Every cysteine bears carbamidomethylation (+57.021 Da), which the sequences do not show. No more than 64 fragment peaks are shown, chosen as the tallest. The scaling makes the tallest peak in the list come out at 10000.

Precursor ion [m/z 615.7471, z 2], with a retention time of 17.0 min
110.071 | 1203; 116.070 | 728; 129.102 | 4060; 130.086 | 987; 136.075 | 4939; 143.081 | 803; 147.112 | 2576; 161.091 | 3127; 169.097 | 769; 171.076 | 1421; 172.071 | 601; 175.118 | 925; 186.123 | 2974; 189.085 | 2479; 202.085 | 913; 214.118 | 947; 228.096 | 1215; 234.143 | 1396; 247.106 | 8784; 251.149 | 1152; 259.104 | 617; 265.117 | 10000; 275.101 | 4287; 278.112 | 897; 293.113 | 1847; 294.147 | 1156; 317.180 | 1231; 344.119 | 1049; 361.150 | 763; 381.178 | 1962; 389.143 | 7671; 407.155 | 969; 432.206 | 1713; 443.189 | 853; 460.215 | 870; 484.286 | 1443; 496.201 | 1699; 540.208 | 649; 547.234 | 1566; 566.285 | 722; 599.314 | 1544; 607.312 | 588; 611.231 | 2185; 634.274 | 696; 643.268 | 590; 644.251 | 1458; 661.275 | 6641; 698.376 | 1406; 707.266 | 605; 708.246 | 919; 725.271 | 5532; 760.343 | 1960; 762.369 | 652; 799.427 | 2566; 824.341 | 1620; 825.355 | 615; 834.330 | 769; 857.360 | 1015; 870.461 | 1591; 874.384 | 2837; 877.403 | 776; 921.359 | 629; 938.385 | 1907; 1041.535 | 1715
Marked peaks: 265.12 is a2, 389.14 is b3-H2O, 661.28 is y6-CH4SO, 725.27 is y6, 136.08 is immonium Y, 275.10 is b2-H2O, 129.10 is y1-H2O, 186.12 is NV-CO internal, 874.38 is y8-CH4SO, 147.11 is y1, 611.23 is y5, 381.18 is y3, 760.34 is y7-CH4SO, 938.39 is y8, 293.11 is b2, 432.21 is y4-CH4SO, 496.20 is y4, 824.34 is y7, 547.23 is y5-CH4SO, 317.18 is y3-CH4SO, 294.15 is y2, 130.09 is y1-NH3, 407.16 is b3, 214.12 is NV internal, 708.25 is y6-NH3, 278.11 is YN internal, 443.19 is NVND internal, 921.36 is y8-NH3, 707.27 is y6-H2O
Rank 1: EYNVNDDSM(+15.99)K
Chance of being right: 99%
Mods: oxidation on M9; Calculated mass: 1229.4870 Da; Precursor mass error: -6.0 ppm; Measured neutral mass: 1229.480 Da

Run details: The sample comes from Homo sapiens. Conditions of this sample: strain: A549; material: cell lysate immunoprecipitate; genotype: FGFR3 overexpression; extract: anti-FLAG immunoprecipitation. The digest was prepared with trypsin. Data were collected with HCD fragmentation on Orbitrap Exploris 480.